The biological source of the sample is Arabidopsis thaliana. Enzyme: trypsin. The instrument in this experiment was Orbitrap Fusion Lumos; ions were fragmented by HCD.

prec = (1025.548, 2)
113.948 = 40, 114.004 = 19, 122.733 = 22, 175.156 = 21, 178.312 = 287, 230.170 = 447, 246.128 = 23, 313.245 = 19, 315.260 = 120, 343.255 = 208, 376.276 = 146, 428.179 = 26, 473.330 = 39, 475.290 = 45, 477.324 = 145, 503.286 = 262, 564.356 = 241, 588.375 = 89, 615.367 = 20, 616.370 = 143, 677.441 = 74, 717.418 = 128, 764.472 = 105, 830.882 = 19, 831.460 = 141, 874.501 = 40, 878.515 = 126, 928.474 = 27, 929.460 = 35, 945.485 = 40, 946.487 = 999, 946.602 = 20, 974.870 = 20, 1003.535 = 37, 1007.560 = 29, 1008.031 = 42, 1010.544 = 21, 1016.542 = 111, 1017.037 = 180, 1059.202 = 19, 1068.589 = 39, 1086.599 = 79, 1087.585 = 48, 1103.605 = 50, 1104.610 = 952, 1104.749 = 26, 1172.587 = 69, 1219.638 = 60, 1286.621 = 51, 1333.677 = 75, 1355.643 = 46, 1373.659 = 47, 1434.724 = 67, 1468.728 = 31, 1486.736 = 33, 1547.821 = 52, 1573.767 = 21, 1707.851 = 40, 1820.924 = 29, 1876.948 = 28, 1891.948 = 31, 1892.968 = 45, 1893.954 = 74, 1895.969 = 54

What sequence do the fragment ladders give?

The precursor at m/z 1025.548 with charge 2+ has a neutral mass of 2049.081 Da.

Beginning at water plus a proton (19.018), read the y ions from the C-terminus:
y1 376.276: +357.258 = K(+229.16)
y2 477.324: +101.048 = T
y3 564.356: +87.032 = S
y4 677.441: +113.085 = L/I
y5 764.472: +87.031 = S
y6 878.515: +114.043 = N
y7 1007.560: +129.045 = E
y8 1104.610: +97.050 = P
y9 1219.638: +115.028 = D
y10 1333.677: +114.039 = N
y11 1434.724: +101.047 = T
y12 1547.821: +113.097 = L/I
y13 1707.851: +160.030 = C(+57.02)
MH+ minus the last y ion: 342.24 = L/I with the terminal +229.16

b-ion series, N-terminus onward, starting at 1.007 (a proton):
b1 343.255: +342.248 = L/I with the terminal +229.16
b2 503.286: +160.031 = C(+57.02)
b3 616.370: +113.084 = L/I
b4 717.418: +101.048 = T
b5 831.460: +114.042 = N
b6 946.487: +115.027 = D
b8 1172.587: +226.100 = a gap (could be E + P, in either order)
b9 1286.621: +114.034 = N
b10 1373.659: +87.038 = S
b11 1486.736: +113.077 = L/I
b12 1573.767: +87.031 = S
Subtracting water and the last b ion from MH+: 458.31 = a gap (could be K(+229.16) + T, in either order)

So the match is [TMT6plex]-LC[Carbamidomethyl]LTNDPENSLSTK[TMT6plex], and its mass works out to 2049.082 Da. The steps do not tell L from I, so the letters chosen there are not shown by the ladders.

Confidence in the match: very high
Assigned peaks:
y1+	376.276
y2+	477.324
y3+	564.356
y4+	677.441
y5+	764.472
y6+	878.515
y7+	1007.560
y8+	1104.610
y9+	1219.638
y10+	1333.677
y11+	1434.724
y12+	1547.821
y13+	1707.851
b1+	343.255
b2+	503.286
b3+	616.370
b4+	717.418
b5+	831.460
b6+	946.487
b8+	1172.587
b9+	1286.621
b10+	1373.659
b11+	1486.736
b12+	1573.767
y8-H2O+	1086.599
y8-NH3+	1087.585
b6-H2O+	928.474
b6-NH3+	929.460
b10-H2O+	1355.643
b11-H2O+	1468.728
a1+	315.260
a2+	475.290
a3+	588.375
p-H2O++	1016.542
p-NH3++	1017.037
internal TNDP	428.179
tag ion	230.170